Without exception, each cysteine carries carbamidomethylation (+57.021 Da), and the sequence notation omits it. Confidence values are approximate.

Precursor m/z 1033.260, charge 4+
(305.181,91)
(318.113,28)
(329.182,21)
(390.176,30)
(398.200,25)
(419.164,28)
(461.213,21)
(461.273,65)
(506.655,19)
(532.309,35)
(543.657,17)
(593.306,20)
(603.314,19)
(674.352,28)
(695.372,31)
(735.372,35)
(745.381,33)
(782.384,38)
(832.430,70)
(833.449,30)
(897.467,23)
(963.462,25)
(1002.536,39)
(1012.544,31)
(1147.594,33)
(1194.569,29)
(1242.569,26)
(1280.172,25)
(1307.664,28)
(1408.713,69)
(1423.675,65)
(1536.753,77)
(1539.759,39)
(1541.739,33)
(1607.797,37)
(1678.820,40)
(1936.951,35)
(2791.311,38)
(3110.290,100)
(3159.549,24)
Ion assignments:
305.181  y3 +SAK
461.273  y5 +GV
532.309  y6 +A
695.372  y7 +Y
832.430  y8 +H
1307.664  y12
1408.713  y13 +T
1539.759  y14 +M
1936.951  y18
390.176  b3 +FNQ
461.213  b4 +A
782.384  b7 +IAH
1423.675  b14
1536.753  b15 +L
1607.797  b16 +A
1678.820  b17 +A
318.113  internal GEM
329.182  internal QSL
398.200  internal PATQ
Proposed sequence: FNQAIAHPGEMVGALAAQSLGEPATQMTLNTFHYAGVSAK selected as M+1 (75%) / FNQAIAHPGEMVGALAAQ(deam)SLGEPATQMTLNTFHYAGVSAK (15%)
Source protein: DNA-directed RNA polymerase II subunit RPB1 (POLR2A, P24928)
Residues: 1076-1115
Protein's organism: Homo sapiens

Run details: Sample origin: Homo sapiens. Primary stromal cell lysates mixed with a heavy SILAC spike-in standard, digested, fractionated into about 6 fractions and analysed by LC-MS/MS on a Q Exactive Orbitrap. Sample details: method: SILAC spike-in standard, Q Exactive LC-MS/MS. Proteins were cut into peptides with trypsin. Dissociation method: HCD.